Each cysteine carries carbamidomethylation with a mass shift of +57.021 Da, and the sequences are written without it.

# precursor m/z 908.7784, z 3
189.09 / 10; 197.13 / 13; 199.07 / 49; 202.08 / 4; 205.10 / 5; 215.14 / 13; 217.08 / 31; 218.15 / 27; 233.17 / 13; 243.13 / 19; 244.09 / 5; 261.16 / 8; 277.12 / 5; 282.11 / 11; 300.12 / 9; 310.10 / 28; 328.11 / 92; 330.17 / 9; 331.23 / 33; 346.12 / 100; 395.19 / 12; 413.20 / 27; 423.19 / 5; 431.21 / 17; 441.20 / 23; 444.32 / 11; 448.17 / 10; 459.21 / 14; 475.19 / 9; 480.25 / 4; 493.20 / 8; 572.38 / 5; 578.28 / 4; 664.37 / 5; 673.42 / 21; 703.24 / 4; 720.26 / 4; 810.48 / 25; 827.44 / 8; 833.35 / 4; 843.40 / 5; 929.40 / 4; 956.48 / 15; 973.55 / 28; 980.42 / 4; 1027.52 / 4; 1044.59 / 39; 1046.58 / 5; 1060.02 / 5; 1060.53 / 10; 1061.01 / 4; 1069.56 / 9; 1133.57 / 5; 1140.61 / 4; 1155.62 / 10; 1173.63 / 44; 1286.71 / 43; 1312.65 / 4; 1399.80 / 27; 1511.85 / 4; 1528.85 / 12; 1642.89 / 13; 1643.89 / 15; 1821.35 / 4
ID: ESEIFGSNSMNELLEAYHTQILAK
Estimated probability: 99%
PTMs: none
Elemental formula: C119H186N30O41S
Monoisotopic mass: 2723.3112 Da
Precursor mass error: +0.8 ppm
Explained intensity: 77%
Cleavages seen: 17 of 23
Measured neutral mass: 2723.313 Da
Fragment annotation: 189.09: a2+, 199.07: b2-H2O+, 202.08: SN internal, 205.10: FG internal, 215.14: EI-CO internal, 217.08: b2+, 218.15: y2+, 233.17: IF-CO internal, 243.13: EI internal, 244.09: NE internal, 261.16: IF internal, 328.11: b3-H2O+, 330.17: SEI internal, 331.23: y3+, 346.12: b3+, 431.21: a4+, 441.20: b4-H2O+, 444.32: y4+, 459.21: b4+, 480.25: HTQI internal, 572.38: y5+, 673.42: y6+, 810.48: y7+, 973.55: y8+, 1044.59: y9+, 1060.02: y19++, 1060.53: y19++ isotope, 1133.57: y20++, 1155.62: y10-H2O+, 1173.63: y10+, 1286.71: y11+, 1399.80: y12+, 1528.85: y13+, 1642.89: y14+, 1643.89: y14+ isotope

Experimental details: The sample: organism: Helicobacter pylori. Digested with trypsin.